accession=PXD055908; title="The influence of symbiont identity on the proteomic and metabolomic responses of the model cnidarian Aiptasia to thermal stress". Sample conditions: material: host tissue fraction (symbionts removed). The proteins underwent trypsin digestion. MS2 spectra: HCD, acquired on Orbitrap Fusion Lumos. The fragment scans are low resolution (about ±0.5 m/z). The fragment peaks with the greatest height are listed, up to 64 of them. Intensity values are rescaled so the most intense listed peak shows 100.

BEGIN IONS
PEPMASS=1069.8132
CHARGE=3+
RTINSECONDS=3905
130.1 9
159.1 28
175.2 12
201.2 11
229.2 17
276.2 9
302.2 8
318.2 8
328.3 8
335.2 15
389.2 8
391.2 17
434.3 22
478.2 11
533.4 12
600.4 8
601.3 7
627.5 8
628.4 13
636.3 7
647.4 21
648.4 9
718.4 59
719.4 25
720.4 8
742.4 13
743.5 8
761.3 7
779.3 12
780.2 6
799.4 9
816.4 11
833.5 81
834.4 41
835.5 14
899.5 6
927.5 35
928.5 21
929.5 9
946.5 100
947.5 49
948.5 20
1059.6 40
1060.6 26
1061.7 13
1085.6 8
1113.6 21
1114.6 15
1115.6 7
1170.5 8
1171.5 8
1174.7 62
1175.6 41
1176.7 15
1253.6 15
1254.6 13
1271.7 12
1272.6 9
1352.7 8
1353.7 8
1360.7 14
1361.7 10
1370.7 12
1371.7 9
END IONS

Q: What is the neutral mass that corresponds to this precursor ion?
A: Mass (neutral) 3206.418 Da, computed as (m/z − 1.00728) × 3.

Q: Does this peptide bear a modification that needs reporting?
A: Yes. Modification list: carbamidomethylation on C13 and carbamidomethylation on C26.

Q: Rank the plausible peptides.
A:
* VEVYHNGQWGTVC[+57.0215]DDSWDIIDANVVC[+57.0215]R - almost certain

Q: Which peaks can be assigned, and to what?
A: {"y8": 946.5, "y7": 833.5, "y10": 1174.7, "y6": 718.4, "y8 isotope": 947.5, "y7 isotope": 834.4, "y10 isotope": 1175.6, "y9": 1059.6, "b8": 927.5, "imm. W": 159.1, "y9 isotope": 1060.6, "y6 isotope": 719.4, "y3": 434.3, "y5": 647.4, "b9": 1113.6, "b2": 229.2, "b9 isotope": 1114.6, "b11-H2O": 1253.6, "y2": 335.2, "y11": 1360.7, "b6": 742.4, "b5": 628.4, "y4": 533.4, "b12": 1370.7, "b11": 1271.7, "y1": 175.2, "a2": 201.2, "y7-NH3": 816.4, "y11 isotope": 1361.7, "y5 isotope": 648.4, "b11 isotope": 1272.6, "b12 isotope": 1371.7, "b7": 799.4, "y2-NH3": 318.2, "b12-H2O": 1352.7, "a5": 600.4, "b10": 1170.5, "a9": 1085.6, "b3": 328.3, "b11++": 636.3, "a8": 899.5}

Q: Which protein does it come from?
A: SRCR domain-containing protein (A0A913XNK8), residues 42 to 68.

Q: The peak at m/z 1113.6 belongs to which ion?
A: m/z 1113.6 is due to b9, that is, the first 9 residues (VEVYHNGQW), charge 1+.